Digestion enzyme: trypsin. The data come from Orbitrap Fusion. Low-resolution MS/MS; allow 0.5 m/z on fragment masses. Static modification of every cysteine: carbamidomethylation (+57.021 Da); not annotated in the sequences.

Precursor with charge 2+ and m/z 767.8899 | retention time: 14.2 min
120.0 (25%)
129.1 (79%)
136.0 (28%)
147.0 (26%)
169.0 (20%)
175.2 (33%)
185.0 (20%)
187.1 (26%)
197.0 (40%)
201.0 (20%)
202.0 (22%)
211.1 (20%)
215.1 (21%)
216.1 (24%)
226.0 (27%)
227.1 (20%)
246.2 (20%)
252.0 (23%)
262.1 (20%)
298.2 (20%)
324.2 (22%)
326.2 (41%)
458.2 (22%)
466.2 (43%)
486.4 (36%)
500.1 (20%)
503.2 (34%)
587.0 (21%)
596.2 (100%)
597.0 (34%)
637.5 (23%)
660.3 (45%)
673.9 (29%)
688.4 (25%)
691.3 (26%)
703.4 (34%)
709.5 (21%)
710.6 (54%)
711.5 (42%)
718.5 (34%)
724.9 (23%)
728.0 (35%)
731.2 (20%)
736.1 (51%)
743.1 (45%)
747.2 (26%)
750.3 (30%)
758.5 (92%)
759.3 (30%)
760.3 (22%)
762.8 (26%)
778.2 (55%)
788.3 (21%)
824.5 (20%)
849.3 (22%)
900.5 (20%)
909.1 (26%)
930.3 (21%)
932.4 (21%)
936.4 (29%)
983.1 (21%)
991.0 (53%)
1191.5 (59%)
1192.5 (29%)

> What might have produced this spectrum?
LTEPASSASSTQISR [99%]

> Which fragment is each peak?
y1 at 175.2 | y2 at 262.1 | y4 at 503.2 | y6 at 691.3 | y7 at 778.2 | y8 at 849.3 | y9 at 936.4 | y12 at 1191.5 | y12^2+ at 596.2 | b2 at 215.1 | b2-H2O at 197.0 | b3-H2O at 326.2 | a2 at 187.1 | parent-H2O^2+ at 758.5 | y12 M+1 at 1192.5

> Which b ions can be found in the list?
b2.

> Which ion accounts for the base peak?
The ion y12^2+ gives the peak at m/z 596.2; it corresponds to the last 12 residues (PASSASSTQISR), charge 2+.

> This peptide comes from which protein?
Tyrosine-protein kinase Abl (Abl, P00522, Drosophila melanogaster), residues 1504 to 1518.

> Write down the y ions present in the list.
y1, y2, y4, y6, y7, y8, y9 and y12.